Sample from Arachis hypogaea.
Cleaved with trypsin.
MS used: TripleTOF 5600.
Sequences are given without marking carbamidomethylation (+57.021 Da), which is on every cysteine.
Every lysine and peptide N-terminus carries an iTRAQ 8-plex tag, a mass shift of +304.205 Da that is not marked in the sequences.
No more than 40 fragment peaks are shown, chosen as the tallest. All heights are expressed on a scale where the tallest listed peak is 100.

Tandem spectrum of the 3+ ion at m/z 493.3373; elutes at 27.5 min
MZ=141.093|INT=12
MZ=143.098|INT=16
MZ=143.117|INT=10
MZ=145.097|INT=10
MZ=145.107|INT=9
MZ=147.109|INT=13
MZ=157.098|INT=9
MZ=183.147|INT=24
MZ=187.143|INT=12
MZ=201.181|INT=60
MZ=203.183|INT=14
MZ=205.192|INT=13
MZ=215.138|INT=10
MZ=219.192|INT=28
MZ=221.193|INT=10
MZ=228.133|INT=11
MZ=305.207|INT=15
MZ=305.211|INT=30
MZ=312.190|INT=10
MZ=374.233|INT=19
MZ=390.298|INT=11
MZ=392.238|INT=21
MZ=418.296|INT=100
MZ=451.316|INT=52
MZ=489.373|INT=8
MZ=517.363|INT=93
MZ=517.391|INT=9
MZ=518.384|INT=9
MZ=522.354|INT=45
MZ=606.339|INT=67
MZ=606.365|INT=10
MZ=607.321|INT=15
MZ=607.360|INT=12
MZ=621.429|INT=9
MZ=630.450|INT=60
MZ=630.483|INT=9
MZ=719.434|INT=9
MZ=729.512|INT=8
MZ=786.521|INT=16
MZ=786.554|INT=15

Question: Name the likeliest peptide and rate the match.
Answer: LVLVGAVAK
Estimated confidence: 0.99

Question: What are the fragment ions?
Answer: 157.098 VG internal | 228.133 VGA internal | 305.211 intact tag | 390.298 a1 | 418.296 b1 | 451.316 y1 | 489.373 a2 | 517.363 b2 | 522.354 y2 | 621.429 y3 | 630.450 b3 | 729.512 b4